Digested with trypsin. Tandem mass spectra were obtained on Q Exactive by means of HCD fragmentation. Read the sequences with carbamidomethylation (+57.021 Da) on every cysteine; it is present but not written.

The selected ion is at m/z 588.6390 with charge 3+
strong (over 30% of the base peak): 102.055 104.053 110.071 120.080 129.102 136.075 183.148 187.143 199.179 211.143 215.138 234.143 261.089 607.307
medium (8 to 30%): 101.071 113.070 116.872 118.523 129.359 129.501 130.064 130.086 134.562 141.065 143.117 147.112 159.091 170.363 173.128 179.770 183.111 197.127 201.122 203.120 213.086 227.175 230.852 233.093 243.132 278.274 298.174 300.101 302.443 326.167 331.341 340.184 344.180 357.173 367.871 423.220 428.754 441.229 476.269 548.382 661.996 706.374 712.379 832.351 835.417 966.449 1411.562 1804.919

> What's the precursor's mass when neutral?
It is 1762.895 Da, since (m/z − 1.00728) × 3 gives that value.

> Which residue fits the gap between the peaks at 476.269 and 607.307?
The gap comes to 131.038. The residue that fits is methionine (M), residue mass 131.040.

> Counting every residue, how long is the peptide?
It has 15 residues.

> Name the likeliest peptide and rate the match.
1) LLPIETMMEVMELSK (99%)

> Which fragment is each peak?
imm. E: 102.055
imm. M: 104.053
y1-H2O: 129.102
y1-NH3: 130.086
y1: 147.112
a2: 199.179
b2: 227.175
y2: 234.143
internal-IET-H2O: 326.167
internal-PIE: 340.184
internal-IET: 344.180
internal-PIET: 441.229
y4: 476.269
y5: 607.307
y6: 706.374
y7: 835.417
y8: 966.449

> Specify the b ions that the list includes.
b2.

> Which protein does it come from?
C2H2-type domain-containing protein (Bm17841, A0A4E9FQW8), residues 188 to 202 (other genes whose proteins hold it: 2).

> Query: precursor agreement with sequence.
Error +1.9 ppm vs. calculated m/z 588.6379.